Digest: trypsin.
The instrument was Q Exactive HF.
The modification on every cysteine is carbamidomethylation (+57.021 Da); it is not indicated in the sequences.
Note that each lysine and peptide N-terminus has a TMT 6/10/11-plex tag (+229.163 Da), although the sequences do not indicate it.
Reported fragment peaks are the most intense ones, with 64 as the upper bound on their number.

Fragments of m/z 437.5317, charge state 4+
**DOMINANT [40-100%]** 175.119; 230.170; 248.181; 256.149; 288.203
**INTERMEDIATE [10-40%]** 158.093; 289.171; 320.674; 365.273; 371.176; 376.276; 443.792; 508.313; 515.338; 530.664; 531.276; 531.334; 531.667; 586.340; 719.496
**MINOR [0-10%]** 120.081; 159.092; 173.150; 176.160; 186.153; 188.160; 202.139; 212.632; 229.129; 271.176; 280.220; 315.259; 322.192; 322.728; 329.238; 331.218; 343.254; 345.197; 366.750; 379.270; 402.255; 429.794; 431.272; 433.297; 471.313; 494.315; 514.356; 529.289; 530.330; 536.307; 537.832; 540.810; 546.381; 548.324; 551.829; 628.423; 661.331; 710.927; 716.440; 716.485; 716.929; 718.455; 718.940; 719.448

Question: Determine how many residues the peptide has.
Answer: Its length is 9 residues.

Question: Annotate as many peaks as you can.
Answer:
175.119  y1 +R
366.750  y4(2+) +SLK
431.272  y5(2+) +E
322.728  b2(2+) +KG
379.270  b3(2+) +I
443.792  b4(2+) +E
508.313  b5(2+) +E
551.829  b6(2+) +S
158.093  y1-17
230.170  cleaved tag

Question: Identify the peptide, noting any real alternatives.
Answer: KGIEESLKR (0.99)

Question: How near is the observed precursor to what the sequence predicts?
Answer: Expected m/z 437.5316; deviation +0.3 ppm.